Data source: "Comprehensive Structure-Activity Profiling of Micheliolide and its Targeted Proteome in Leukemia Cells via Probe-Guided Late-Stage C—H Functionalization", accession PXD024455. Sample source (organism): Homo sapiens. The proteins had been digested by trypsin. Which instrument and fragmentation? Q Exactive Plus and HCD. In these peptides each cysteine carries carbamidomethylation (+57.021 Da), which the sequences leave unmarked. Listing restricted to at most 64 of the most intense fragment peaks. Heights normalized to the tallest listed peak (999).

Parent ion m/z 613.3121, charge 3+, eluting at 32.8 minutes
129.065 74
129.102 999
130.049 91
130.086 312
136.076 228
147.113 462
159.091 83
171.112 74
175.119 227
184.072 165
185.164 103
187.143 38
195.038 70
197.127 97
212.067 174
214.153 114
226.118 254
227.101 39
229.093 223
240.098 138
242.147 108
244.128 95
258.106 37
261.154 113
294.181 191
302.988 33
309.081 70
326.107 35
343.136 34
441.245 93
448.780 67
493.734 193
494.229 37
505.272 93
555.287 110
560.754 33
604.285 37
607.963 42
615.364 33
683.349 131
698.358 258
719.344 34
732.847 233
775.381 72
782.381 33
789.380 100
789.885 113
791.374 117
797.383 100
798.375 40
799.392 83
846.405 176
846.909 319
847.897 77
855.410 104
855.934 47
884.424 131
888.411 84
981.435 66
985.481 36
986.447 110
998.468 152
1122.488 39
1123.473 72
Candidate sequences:
* [+42.0106]-SQERPTFYRQELNK (confidence 99%)
Modifications: acetylation on the N-terminus; Mass error: +1.4 ppm; Bonds covered: 7 of 13; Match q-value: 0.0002; Species: Homo sapiens; Precursor neutral mass: 1836.914 Da; Residues whose order the peaks leave open: E3-F7, Y8-R9, Q10-E11
Annotation: 129.102 -> y1-H2O, 147.113 -> y1, 846.909 -> b13^2 13C, 130.086 -> y1-NH3, 732.847 -> b11^2, 136.076 -> Y immonium, 846.405 -> b13^2, 240.098 -> b2-H2O, 261.154 -> y2, 789.885 -> b12^2 13C, 789.380 -> b12^2, 244.128 -> y2-NH3, 130.049 -> b1, 888.411 -> b7, 604.285 -> b9^2, 258.106 -> b2, 782.381 -> y12-NH3^2